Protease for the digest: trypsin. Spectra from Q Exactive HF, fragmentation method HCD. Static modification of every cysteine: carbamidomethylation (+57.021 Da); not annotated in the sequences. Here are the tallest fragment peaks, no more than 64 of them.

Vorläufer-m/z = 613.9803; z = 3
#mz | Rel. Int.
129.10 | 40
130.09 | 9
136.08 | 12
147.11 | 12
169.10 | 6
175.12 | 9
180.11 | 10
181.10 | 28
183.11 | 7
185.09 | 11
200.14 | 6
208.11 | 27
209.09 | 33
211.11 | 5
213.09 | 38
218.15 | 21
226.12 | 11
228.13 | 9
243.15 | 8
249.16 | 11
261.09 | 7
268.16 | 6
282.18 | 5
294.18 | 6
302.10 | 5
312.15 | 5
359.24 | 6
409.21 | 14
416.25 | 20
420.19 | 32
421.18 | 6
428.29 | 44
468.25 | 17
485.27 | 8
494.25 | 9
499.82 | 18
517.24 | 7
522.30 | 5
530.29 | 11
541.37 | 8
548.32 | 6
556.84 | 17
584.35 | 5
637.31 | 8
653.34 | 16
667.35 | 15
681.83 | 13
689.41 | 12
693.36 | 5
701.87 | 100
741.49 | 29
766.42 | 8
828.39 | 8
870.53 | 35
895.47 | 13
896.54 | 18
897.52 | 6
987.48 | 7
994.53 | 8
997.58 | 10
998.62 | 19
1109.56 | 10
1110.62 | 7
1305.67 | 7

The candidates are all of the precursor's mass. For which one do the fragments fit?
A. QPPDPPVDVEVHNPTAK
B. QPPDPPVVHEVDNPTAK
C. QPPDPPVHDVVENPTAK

Option: A; peptide: QPPDPPVDVEVHNPTAK. Compare the matched b and y ions: 13 for A, 9 for B and 9 for C.

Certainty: secure
Ions assigned: y(1)-H2O 129.10; y(1)-NH3 130.09; y(1) 147.11; y(2)-H2O 200.14; b(2)-H2O 208.11; b(2)-NH3 209.09; y(2) 218.15; b(2) 226.12; int(PPV) 294.18; int(PVD) 312.15; int(DPPV) 409.21; y(4) 416.25; b(4)-H2O 420.19; b(5)-H2O 517.24; y(5) 530.29; y(12)(2+) 653.34; y(6) 667.35; y(13)-NH3(2+) 693.36; y(13)(2+) 701.87; y(7) 766.42; b(8)-H2O 828.39; y(8) 895.47; y(9) 994.53; y(10) 1109.56; y(12) 1305.67
Further peaks fit a co-eluting peptide: INKESLLPIAK [z=2] - b(2) 228.13; y(4) 428.29; b(4) 485.27; y(7) 741.49; y(8) 870.53; y(9) 998.62